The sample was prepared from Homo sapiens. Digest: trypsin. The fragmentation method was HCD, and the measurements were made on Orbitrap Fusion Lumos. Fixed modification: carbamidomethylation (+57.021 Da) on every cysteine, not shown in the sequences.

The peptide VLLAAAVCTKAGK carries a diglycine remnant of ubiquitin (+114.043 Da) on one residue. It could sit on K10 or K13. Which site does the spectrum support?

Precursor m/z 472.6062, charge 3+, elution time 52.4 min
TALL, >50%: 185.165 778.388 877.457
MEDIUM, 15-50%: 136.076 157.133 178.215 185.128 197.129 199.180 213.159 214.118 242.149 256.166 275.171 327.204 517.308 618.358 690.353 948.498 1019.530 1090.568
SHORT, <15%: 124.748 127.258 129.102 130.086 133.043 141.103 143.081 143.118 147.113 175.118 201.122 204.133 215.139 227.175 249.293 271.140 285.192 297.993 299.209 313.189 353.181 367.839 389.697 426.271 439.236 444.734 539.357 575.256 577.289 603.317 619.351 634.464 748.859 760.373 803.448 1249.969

y1 at 147.113, y2 at 204.133 and y3 at 275.171: consistent with K10, not with K13. It is on K10, making the peptide VLLAAAVCTK[GG]AGK.

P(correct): 99%
Annotated peaks: y1 = 147.113 | y2 = 204.133 | y3 = 275.171 | y4 = 517.308 | y5 = 618.358 | y6 = 778.388 | y6++ = 389.697 | y7 = 877.457 | y7++ = 439.236 | y8 = 948.498 | y9 = 1019.530 | y10 = 1090.568 | b2 = 213.159 | b6 = 539.357 | y1-H2O = 129.102 | y1-NH3 = 130.086 | y6-H2O = 760.373 | a2 = 185.165 | internal-AA = 143.081 | internal-LA-CO = 157.133 | internal-LA = 185.128 | internal-LL-CO = 199.180 | internal-AAA = 214.118 | internal-LL = 227.175 | internal-AAV = 242.149 | internal-LAA = 256.166 | internal-AAAV = 313.189 | internal-LAAA = 327.204 | internal-CTK[GG]A = 575.256 | imm. C(cam) = 133.043